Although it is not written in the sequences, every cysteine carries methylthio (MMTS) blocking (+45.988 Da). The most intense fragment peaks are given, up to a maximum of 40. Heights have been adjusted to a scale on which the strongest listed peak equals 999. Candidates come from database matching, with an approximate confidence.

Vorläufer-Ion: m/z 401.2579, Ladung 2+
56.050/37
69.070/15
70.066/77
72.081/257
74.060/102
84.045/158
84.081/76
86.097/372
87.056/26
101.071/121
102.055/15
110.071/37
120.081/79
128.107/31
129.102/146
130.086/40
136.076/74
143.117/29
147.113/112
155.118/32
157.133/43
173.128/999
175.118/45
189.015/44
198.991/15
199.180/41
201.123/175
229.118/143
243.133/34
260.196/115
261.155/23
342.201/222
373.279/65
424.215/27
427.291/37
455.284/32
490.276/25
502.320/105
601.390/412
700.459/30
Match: TVVELIK, 99%
Molecular formula: C37H68N8O11; Calculated mass: 800.5008 Da; Precursor mass error: +0.6 ppm; Bonds covered: 6 of 6; Protein match: Pyruvate decarboxylase isozyme 2 (PDC5, P16467); Location: 203-209; Taxon: Saccharomyces cerevisiae; Residues the ladder does not order: none
Peak identities:
imm V	72.081
a1	74.060
imm E-18	84.045
imm K-17	84.081
imm L/I	86.097
imm E	102.055
y1-18	129.102
y1-17	130.086
y1	147.113
a2	173.128
b2	201.123
int. VE	229.118
int. EL	243.133
y2	260.196
int. VEL	342.201
y3	373.279
int. VELI	455.284
y4	502.320
y5	601.390
y6	700.459

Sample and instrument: Material from Saccharomyces cerevisiae was analysed. Recorded for this sample: material: whole cell lysate, affinity pulldown eluate; medium: YPD; time: mid-exponential phase. The protease used was trypsin. Note that the instrument was Q Exactive.